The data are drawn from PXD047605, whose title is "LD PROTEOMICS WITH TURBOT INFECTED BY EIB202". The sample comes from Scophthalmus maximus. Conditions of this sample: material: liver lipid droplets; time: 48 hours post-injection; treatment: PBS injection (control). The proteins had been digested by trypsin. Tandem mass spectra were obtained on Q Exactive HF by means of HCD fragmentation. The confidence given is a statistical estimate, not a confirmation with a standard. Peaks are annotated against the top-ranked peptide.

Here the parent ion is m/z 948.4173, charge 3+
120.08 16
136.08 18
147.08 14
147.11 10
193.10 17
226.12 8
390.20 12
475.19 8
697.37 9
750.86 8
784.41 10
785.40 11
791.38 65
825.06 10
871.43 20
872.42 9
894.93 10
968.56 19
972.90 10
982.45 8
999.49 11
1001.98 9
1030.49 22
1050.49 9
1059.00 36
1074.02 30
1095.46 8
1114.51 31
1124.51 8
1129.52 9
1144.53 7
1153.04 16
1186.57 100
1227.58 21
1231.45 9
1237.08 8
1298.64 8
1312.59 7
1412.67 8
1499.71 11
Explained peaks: 147.11 -> y1, 390.20 -> y3, 697.37 -> y6, 784.41 -> y7, 871.43 -> y8, 999.49 -> y9, 1114.51 -> y10, 1298.64 -> y12, 1412.67 -> y13, 1499.71 -> y14, 1001.98 -> y19^2+, 1030.49 -> y20^2+, 1059.00 -> y21^2+, 1124.51 -> y22^2+, 1153.04 -> y23^2+, 1231.45 -> b14, 982.45 -> y9-NH3, 1050.49 -> y21-NH3^2+, 1144.53 -> y23-NH3^2+, 475.19 -> b6-CH4SO, 193.10 -> a2, 120.08 -> Imm-F, 136.08 -> Imm-Y
Best hit: GYGGGM[Oxidation]GMGGGGFELSNALDQSSGHLNEK 98%
Theoretical neutral mass: 2842.2287 Da
Precursor error: +0.5 ppm
Matched intensity: 47%
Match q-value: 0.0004
Residues the ladder does not order: G1-M6, G11-E14, A18-L19, G24-L26, N27-E28